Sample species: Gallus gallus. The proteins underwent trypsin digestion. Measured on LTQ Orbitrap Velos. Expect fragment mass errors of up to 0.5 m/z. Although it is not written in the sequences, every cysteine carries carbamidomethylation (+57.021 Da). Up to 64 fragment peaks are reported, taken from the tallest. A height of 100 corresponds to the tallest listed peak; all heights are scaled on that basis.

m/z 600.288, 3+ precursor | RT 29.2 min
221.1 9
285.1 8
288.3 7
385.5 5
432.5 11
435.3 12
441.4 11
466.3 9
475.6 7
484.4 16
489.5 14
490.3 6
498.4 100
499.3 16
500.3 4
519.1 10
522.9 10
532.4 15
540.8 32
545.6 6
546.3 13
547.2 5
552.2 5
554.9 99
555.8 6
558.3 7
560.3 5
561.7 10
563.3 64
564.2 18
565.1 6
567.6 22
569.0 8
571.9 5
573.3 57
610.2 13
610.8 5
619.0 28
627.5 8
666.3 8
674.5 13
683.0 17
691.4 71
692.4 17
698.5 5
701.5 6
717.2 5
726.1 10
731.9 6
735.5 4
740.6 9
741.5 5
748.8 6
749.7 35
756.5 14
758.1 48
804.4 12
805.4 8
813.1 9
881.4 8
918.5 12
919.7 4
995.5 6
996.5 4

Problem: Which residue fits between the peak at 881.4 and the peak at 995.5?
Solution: It works out to 114.1, which fits asparagine (N) (residue mass 114.0).

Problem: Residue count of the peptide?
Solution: Length: 14 residues.

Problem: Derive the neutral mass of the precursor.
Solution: It is 1797.842 Da, since (m/z − 1.00728) × 3 gives that value.

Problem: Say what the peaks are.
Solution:
- y2, 288.3
- y3, 435.3
- y4, 563.3
- y5, 691.4
- y6, 804.4
- y7, 918.5
- y9^2+, 567.6
- y12^2+, 758.1
- b2, 285.1
- b5, 666.3
- b7, 881.4
- b7^2+, 441.4
- b8, 995.5
- b8^2+, 498.4
- b9^2+, 554.9
- b10^2+, 619.0
- b11^2+, 683.0
- b12^2+, 756.5
- b13^2+, 813.1
- y9-H2O^2+, 558.3
- y4 M+1, 564.2
- y5 M+1, 692.4
- y6 M+1, 805.4
- b8 M+1, 996.5

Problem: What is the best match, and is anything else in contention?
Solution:
1. M[Oxidation]HPHFSQNLQQM[Oxidation]LR (prob. 0.99)